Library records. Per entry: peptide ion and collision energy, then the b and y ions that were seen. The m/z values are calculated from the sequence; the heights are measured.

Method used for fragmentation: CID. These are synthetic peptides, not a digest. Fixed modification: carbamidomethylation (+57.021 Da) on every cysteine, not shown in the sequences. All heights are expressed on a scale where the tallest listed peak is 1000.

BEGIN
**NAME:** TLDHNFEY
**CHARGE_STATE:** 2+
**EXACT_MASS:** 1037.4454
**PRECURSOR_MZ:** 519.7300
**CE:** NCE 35
Product m/z	Height	label
182.081	390	y1
215.139	30	b2
311.124	50	y2
364.672	20	b6(2+)
429.193	340	b7(2+)
581.268	20	b5
728.336	210	b6
824.321	80	y6
857.379	1000	b7
END

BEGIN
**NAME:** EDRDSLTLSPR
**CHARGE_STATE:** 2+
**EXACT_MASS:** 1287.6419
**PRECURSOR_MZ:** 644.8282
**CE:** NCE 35
Product m/z	Height	label
272.172	57	y2
359.204	57	y3
401.178	38	b3
472.288	57	y4
516.205	151	b4
522.793	1000	y9(2+)
573.336	94	y5
580.307	962	y10(2+)
686.420	38	y6
773.452	245	y7
888.479	94	y8
930.453	57	b8
1017.485	113	b9
1114.537	38	b10
END

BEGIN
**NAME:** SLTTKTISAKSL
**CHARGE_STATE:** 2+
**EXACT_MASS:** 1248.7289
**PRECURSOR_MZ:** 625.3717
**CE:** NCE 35
Product m/z	Height	label
201.123	88	b2
219.134	88	y2
302.171	59	b3
347.229	88	y3
373.226	44	b7(2+)
403.219	29	b4
416.742	74	b8(2+)
418.266	103	y4
424.266	29	y8(2+)
452.261	29	b9(2+)
474.790	59	y9(2+)
505.298	221	y5
516.308	147	b10(2+)
525.314	500	y10(2+)
531.314	74	b5
559.824	1000	b11(2+)
581.856	74	y11(2+)
618.382	132	y6
632.361	44	b6
719.430	279	y7
745.445	177	b7
832.477	177	b8
847.525	132	y8
903.515	294	b9
948.572	103	y9
1031.609	221	b10
1049.620	147	y10
1118.642	29	b11
END

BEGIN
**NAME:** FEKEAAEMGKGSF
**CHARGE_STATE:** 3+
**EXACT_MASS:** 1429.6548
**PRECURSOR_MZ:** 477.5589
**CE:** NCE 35
Product m/z	Height	label
166.086	190	y1
253.118	10	y2
277.118	180	b2
303.150	40	b5(2+)
310.140	70	y3
313.652	360	y6(2+)
338.669	260	b6(2+)
378.173	70	y7(2+)
403.190	580	b7(2+)
405.213	30	b3
413.692	150	y8(2+)
438.235	60	y4
449.210	70	y9(2+)
468.710	250	b8(2+)
495.256	1000	y5
497.221	100	b9(2+)
513.732	20	y10(2+)
534.256	60	b4
561.268	70	b10(2+)
577.779	540	y11(2+)
589.779	50	b11(2+)
605.293	120	b5
626.297	730	y6
633.295	590	b12(2+)
642.300	170	y12(2+)
676.330	280	b6
755.339	130	y7
805.373	370	b7
826.376	20	y8
END

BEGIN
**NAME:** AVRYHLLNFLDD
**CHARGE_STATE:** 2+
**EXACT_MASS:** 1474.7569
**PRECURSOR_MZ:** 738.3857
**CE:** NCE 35
Product m/z	Height	label
249.072	10	y2
327.214	30	b3
362.156	30	y3
370.714	20	b6(2+)
427.256	50	b7(2+)
484.277	190	b8(2+)
490.277	60	b4
509.224	50	y4
557.811	800	b9(2+)
614.353	510	b10(2+)
623.267	70	y5
627.336	180	b5
653.333	30	y10(2+)
671.867	1000	b11(2+)
702.867	20	y11(2+)
740.420	20	b6
849.435	40	y7
853.504	320	b7
967.547	160	b8
986.494	30	y8
1114.616	70	b9
1149.557	30	y9
1227.700	20	b10
END

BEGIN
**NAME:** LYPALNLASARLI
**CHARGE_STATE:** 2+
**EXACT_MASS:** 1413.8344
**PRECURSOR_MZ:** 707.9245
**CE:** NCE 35
Product m/z	Height	label
245.186	20	y2
277.155	20	b2
401.287	60	y3
472.324	30	y4
558.329	30	b5
559.356	100	y5
569.851	1000	y11(2+)
585.835	130	b11(2+)
630.393	80	y6
642.377	190	b12(2+)
651.382	20	y12(2+)
672.372	10	b6
743.477	30	y7
785.456	30	b7
856.493	40	b8
857.520	70	y8
943.525	10	b9
970.604	30	y9
1014.562	30	b10
1138.694	110	y11
1170.663	60	b11
END

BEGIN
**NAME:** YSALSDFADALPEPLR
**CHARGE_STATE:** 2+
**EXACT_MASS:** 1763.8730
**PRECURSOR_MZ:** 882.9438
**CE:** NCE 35
Product m/z	Height	label
385.256	90	y3
435.224	10	b4
514.298	10	y4
611.351	1000	y5
637.283	30	b6
724.435	230	y6
757.896	10	y14(2+)
784.351	30	b7
795.472	80	y7
855.388	50	b8
910.499	110	y8
970.415	50	b9
981.536	110	y9
1041.452	110	b10
1128.605	70	y10
1154.536	360	b11
1243.632	70	y11
1330.664	110	y12
1380.632	60	b13
1443.748	20	y13
1590.769	20	b15
END

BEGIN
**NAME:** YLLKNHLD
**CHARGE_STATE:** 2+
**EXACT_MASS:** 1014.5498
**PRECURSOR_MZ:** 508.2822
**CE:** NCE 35
Product m/z	Height	label
247.129	180	y2
249.619	910	y4(2+)
277.155	490	b2
313.666	20	y5(2+)
370.208	280	y6(2+)
384.188	50	y3
385.221	390	b6(2+)
390.239	80	b3
426.751	220	y7(2+)
441.763	890	b7(2+)
498.231	460	y4
518.334	20	b4
626.326	300	y5
632.377	40	b5
739.410	1000	y6
769.436	600	b6
852.494	60	y7
END

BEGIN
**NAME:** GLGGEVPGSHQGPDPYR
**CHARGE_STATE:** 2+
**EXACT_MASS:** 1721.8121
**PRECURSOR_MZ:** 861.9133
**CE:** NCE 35
Product m/z	Height	label
414.198	20	b5
435.235	450	y3
446.220	50	b10(2+)
485.230	60	y8(2+)
513.267	70	b6
605.784	240	y11(2+)
647.315	30	y5
655.318	130	y12(2+)
667.341	10	b8
704.336	120	y6
719.839	10	y13(2+)
748.350	30	y14(2+)
754.373	30	b9
776.861	120	y15(2+)
832.395	70	y7
833.403	20	y16(2+)
891.432	50	b10
969.454	70	y8
1019.490	100	b11
1056.486	30	y9
1076.512	20	b12
1113.507	50	y10
1210.560	1000	y11
1288.592	480	b14
1309.628	40	y12
1548.708	20	b16
END